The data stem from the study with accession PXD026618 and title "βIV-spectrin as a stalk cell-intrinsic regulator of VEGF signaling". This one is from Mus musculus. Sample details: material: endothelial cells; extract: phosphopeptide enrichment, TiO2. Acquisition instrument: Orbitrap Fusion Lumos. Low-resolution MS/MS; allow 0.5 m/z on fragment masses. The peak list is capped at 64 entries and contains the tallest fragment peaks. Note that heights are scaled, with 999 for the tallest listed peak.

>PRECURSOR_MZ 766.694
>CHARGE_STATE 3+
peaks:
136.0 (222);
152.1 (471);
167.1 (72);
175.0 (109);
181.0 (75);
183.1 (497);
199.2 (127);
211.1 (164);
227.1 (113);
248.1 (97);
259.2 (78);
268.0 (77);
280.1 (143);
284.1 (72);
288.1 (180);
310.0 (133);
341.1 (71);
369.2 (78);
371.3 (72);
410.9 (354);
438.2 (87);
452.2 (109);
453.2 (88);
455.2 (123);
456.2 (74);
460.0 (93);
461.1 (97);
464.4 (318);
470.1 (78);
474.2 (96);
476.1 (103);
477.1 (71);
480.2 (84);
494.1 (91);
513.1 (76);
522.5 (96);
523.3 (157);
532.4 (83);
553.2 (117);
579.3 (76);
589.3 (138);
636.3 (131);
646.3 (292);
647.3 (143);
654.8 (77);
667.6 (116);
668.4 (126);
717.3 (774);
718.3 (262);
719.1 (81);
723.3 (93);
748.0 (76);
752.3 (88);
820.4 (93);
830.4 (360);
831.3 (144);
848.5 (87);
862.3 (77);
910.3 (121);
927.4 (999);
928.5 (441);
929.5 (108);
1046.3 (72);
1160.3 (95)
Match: none found
Precursor neutral mass: 2297.060 Da